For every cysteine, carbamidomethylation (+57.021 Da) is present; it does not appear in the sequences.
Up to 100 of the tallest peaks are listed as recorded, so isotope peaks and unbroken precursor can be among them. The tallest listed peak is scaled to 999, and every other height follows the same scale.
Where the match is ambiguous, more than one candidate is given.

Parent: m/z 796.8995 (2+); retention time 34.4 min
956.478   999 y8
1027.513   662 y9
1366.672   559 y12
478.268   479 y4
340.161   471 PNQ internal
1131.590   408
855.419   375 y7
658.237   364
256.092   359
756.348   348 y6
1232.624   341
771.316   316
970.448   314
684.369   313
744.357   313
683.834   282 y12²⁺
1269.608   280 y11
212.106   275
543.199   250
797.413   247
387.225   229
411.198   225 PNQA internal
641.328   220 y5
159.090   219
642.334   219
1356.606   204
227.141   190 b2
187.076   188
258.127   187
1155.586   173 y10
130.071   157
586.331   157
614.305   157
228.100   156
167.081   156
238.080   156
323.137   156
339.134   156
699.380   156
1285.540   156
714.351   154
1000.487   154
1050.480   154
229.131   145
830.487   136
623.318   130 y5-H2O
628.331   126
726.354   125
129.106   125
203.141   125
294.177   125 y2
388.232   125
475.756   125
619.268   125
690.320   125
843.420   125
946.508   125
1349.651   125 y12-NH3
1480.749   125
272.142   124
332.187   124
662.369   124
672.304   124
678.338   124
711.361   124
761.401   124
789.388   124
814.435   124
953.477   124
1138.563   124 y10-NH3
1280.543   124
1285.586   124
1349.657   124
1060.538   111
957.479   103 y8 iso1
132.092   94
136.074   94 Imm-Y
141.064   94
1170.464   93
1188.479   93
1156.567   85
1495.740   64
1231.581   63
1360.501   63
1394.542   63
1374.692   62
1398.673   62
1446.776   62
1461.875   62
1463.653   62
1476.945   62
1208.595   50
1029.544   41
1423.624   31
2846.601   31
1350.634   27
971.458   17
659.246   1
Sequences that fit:
- (ac)-ALPNQATVDYPSFK, high
PTMs: acetylation on the N-terminus; Chemical formula: C73H109N17O23; Monoisotopic mass: 1591.7882 Da; Precursor error: -2.4 ppm; Intensity explained: 34%; Bond coverage: 10 of 13; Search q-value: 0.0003; Protein match: GTP-binding nuclear protein (E6C27_scaffold82G002750, A0A5A7VGD9); Protein positions: 2-15; Order taken from the database: A1-L2, P11-S12, F13-K14

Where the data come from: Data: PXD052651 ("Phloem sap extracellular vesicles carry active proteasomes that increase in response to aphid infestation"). The sample derives from Cucumis melo var. momordica. The peptides result from digestion with trypsin. The experiment used TripleTOF 5600 as its mass spectrometer.